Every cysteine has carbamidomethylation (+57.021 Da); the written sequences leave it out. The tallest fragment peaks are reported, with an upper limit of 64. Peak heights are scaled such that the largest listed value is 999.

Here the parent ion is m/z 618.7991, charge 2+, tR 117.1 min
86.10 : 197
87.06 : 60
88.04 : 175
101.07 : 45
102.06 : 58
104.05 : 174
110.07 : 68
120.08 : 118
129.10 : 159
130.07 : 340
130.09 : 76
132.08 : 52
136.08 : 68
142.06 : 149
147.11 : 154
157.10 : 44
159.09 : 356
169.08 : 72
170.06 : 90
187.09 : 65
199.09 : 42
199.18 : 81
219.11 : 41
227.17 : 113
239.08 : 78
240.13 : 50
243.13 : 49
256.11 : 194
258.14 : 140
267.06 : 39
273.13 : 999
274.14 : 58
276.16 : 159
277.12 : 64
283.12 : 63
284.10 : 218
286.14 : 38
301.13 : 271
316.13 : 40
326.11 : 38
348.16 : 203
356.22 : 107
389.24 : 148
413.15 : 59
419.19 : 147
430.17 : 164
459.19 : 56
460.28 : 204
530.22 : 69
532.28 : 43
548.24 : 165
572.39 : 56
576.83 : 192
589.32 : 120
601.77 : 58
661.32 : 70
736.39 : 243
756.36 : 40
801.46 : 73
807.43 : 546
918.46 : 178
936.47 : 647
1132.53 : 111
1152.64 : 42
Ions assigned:
147.11  y_1 +K
276.16  y_2 +E
389.24  y_3 +I
460.28  y_4 +A
589.32  y_5 +E
736.39  y_6 +F
807.43  y_7 +A
936.47  y_8 +E
301.13  b_2 +NW
430.17  b_3 +E
129.10  y_1-H2O
130.09  y_1-NH3
258.14  y_2-H2O
918.46  y_8-H2O
283.12  b_2-H2O
284.10  b_2-NH3
413.15  b_3-NH3
87.06  a_1
273.13  a_2
219.11  int. AF
243.13  int. IE
277.12  int. FE
316.13  int. WE
348.16  int. EAF
419.19  int. AFEA
86.10  imm. L/I
102.06  imm. E
120.08  imm. F
159.09  imm. W
Possible peptides:
#1 NWEAFEAIEK	firm, 99%
Modifications: none | Chemical formula: C57H81N13O18 | Share of listed intensity explained: 65% | Bonds covered: 8 of 9 | Source protein: Urocanate hydratase (hutU, Q931G1) | Taxon: Staphylococcus aureus | Stretches of unproven order: N1-W2

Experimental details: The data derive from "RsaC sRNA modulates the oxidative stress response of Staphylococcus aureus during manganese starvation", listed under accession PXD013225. The analysed material came from Staphylococcus aureus. Experimental condition: material: cytoplasmic proteins; method: label-free nanoLC-MS/MS. Peptides were generated by digestion with trypsin.